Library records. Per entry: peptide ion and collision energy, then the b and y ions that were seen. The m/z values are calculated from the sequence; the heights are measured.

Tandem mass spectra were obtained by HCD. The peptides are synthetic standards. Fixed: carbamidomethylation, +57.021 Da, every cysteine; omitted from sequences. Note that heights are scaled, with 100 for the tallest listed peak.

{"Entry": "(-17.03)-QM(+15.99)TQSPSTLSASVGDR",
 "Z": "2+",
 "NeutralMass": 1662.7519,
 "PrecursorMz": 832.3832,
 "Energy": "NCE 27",
 "peaks": [[175.119,5,"y1"],[259.075,10,"b2"],[290.146,3,"y2"],[347.167,23,"y3"],[360.122,11,"b3"],[446.236,7,"y4"],[488.181,8,"b4"],[533.268,19,"y5"],[545.280,9,"y11^2"],[575.213,41,"b5"],[588.796,4,"y12^2"],[604.305,10,"y6"],[691.337,41,"y7"],[703.350,2,"y14^2"],[804.421,14,"y8"],[905.469,9,"y9"],[992.501,5,"y10"],[1089.553,100,"y11"],[1176.585,38,"y12"]]}

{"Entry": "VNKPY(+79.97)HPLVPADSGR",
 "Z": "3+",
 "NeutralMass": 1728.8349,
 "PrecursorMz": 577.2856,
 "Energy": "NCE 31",
 "peaks": [[175.119,2,"y1"],[214.119,6,"b2"],[301.648,25,"y6^2"],[319.172,19,"y3"],[351.182,2,"y7^2"],[410.181,7,"b6^2"],[434.199,4,"y4"],[456.251,8,"y9^2"],[458.707,9,"b7^2"],[505.237,7,"y5"],[515.250,25,"b8^2"],[524.780,2,"y10^2"],[564.784,14,"b9^2"],[602.289,100,"y6"],[694.822,36,"y12^2"],[701.358,21,"y7"],[758.869,15,"y13^2"],[814.442,5,"y8"],[815.891,4,"y14^2"],[819.355,27,"b6"],[911.495,18,"y9"],[1029.492,3,"b8"],[1048.553,3,"y10"],[1128.560,4,"b9"]]}

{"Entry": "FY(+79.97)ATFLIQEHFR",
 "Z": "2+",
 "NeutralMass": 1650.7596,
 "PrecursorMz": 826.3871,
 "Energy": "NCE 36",
 "peaks": [[175.119,19,"y1"],[322.187,15,"y2"],[391.105,100,"b2"],[459.246,36,"y3"],[462.142,41,"b3"],[471.761,2,"y7^2"],[563.190,17,"b4"],[588.289,19,"y4"],[710.259,3,"b5"],[716.347,58,"y5"],[829.432,65,"y6"],[942.516,69,"y7"],[1089.584,51,"y8"],[1190.632,39,"y9"],[1261.669,44,"y10"],[1504.698,3,"y11"]]}

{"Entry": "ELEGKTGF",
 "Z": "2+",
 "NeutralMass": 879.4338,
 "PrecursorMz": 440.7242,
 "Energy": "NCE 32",
 "peaks": [[166.086,78,"y1"],[223.108,19,"y2"],[243.134,15,"b2"],[324.155,26,"y3"],[376.203,3,"y7^2"],[452.250,24,"y4"],[509.272,100,"y5"],[638.314,66,"y6"],[715.362,2,"b7"],[751.398,3,"y7"]]}

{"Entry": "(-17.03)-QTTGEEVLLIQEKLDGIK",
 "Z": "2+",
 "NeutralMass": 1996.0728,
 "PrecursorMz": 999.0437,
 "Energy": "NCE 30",
 "peaks": [[147.113,18,"y1"],[260.197,3,"y2"],[314.135,5,"b3"],[317.218,33,"y3"],[371.156,25,"b4"],[432.245,14,"y4"],[500.199,68,"b5"],[545.329,16,"y5"],[578.850,6,"y10^2"],[629.241,99,"b6"],[635.392,10,"y11^2"],[673.424,18,"y6"],[684.927,12,"y12^2"],[728.310,100,"b7"],[749.448,12,"y13^2"],[802.467,18,"y7"],[813.969,6,"y14^2"],[841.394,45,"b8"],[930.525,56,"y8"],[954.478,19,"b9"],[1043.609,77,"y9"],[1067.562,6,"b10"],[1156.694,78,"y10"],[1269.778,68,"y11"],[1368.846,20,"y12"],[1497.889,11,"y13"],[1680.869,10,"b15"]]}